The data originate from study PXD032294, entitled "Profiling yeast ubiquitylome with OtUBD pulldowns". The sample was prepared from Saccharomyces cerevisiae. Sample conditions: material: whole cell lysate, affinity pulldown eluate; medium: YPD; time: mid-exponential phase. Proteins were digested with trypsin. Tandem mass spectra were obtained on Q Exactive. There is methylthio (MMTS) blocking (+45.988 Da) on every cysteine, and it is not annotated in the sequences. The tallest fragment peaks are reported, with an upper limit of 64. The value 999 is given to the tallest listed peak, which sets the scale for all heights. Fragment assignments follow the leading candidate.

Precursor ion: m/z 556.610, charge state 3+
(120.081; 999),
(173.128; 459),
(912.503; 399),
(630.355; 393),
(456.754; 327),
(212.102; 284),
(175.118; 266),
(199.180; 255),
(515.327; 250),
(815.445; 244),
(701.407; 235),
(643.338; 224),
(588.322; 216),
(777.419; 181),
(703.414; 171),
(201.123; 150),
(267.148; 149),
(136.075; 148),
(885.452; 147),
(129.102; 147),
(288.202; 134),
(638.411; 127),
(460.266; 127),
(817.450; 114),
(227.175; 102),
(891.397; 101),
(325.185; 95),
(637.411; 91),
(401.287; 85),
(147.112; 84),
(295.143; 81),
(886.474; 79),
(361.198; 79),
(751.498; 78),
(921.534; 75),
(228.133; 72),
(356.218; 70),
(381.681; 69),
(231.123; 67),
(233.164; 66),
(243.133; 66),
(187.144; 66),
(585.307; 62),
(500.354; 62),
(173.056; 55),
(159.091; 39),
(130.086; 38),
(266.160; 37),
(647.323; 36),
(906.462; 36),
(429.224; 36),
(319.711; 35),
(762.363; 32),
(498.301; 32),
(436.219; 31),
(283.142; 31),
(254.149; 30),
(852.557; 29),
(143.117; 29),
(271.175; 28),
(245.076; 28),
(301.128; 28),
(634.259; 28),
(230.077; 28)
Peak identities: 175.118 y1; 288.202 y2; 401.287 y3; 515.327 y4; 630.355 y5; 777.419 y6; 906.462 y7; 266.160 b2; 429.224 b3; 647.323 b5; 762.363 b6; 381.681 b6²⁺; 891.397 b7; 271.175 y2-NH3; 498.301 y4-NH3; 120.081 imm F; 136.075 imm Y
Proposed peptide: KHYFADEFDNLIR (99%)
PTMs: none; Formula: C77H110N20O22; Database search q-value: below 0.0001; Species: Saccharomyces cerevisiae; Measured neutral mass: 1666.808 Da